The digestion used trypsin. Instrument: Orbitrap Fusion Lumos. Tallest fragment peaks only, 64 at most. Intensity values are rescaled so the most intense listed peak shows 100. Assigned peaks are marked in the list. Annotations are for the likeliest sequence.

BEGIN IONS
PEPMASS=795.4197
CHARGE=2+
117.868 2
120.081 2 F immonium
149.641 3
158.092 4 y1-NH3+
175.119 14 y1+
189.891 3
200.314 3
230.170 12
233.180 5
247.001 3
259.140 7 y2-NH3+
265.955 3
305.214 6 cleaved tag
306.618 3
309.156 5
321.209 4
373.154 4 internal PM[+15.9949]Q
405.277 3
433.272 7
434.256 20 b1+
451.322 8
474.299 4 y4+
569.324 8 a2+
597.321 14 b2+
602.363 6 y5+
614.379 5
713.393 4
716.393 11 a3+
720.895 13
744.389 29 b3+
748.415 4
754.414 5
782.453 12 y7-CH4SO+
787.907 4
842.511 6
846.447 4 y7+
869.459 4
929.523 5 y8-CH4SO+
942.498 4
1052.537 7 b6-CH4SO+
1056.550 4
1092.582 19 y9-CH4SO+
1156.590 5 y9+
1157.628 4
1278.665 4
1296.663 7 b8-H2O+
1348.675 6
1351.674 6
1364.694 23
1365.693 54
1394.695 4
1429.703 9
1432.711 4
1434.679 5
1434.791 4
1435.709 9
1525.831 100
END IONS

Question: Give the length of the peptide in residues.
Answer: The peptide is 10 residues long.

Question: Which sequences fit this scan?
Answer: [+304.2071]-EYFPM[+15.9949]QVVTR
Confidence: 0.99
Competing matches: -

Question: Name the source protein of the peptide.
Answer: Thimet oligopeptidase (Thop1, Q8C1A5), residues 358 to 367.

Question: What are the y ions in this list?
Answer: y1, y4, y5, y7 and y9.

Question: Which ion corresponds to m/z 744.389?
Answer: Assignment for m/z 744.389: b3+, i.e. the first 3 residues (EYF), charge 1+.